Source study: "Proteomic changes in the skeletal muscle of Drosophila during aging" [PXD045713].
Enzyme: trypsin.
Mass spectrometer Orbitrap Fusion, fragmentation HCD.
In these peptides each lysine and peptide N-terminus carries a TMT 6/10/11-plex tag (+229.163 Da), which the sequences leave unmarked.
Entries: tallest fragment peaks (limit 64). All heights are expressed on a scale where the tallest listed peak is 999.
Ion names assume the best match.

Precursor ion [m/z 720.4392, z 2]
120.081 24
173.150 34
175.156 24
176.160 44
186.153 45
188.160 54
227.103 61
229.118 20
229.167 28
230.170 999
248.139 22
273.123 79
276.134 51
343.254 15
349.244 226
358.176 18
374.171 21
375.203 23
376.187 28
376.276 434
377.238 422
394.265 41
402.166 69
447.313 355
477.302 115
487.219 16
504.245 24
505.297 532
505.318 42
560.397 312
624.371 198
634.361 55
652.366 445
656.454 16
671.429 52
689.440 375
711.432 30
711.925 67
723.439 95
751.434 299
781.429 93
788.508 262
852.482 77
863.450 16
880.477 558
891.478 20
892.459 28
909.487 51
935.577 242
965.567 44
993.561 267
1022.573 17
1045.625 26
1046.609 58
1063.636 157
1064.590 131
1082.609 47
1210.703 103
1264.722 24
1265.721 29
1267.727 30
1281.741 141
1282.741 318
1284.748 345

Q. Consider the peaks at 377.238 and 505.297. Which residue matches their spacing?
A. The two peaks differ by 128.059; this matches glutamine (Q), residue mass 128.059.

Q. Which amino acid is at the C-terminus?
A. Lysine, K.

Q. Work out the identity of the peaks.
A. [(376.276, "y1"), (447.313, "y2"), (560.397, "y3"), (689.440, "y4"), (788.508, "y5"), (935.577, "y6"), (1063.636, "y7"), (377.238, "b1"), (505.297, "b2"), (652.366, "b3"), (751.434, "b4"), (880.477, "b5"), (993.561, "b6"), (1064.590, "b7"), (671.429, "y4-H2O"), (1045.625, "y7-H2O"), (1046.609, "y7-NH3"), (634.361, "b3-H2O"), (863.450, "b5-NH3"), (349.244, "a1"), (477.302, "a2"), (624.371, "a3"), (723.439, "a4"), (852.482, "a5"), (965.567, "a6"), (711.432, "prec-H2O++"), (711.925, "prec-NH3++"), (229.118, "internal-VE"), (248.139, "internal-QF-CO"), (276.134, "internal-QF"), (358.176, "internal-FVE-H2O"), (375.203, "internal-QFV"), (376.187, "internal-FVE"), (504.245, "internal-QFVE"), (120.081, "Imm-F"), (230.170, "whole tag")]

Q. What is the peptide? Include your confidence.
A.
1. FQFVELAK	0.99

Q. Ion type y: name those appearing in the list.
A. y1, y2, y3, y4, y5, y6 and y7.

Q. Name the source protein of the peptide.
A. Phenylalanine--tRNA ligase beta subunit (beta-PheRS, Q9VCA5), residues 97 to 104.

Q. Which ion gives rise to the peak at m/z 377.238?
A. The ion at m/z 377.238 is b1, corresponding to the first residue (F), charge 1+.

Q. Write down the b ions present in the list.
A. b1, b2, b3, b4, b5, b6 and b7.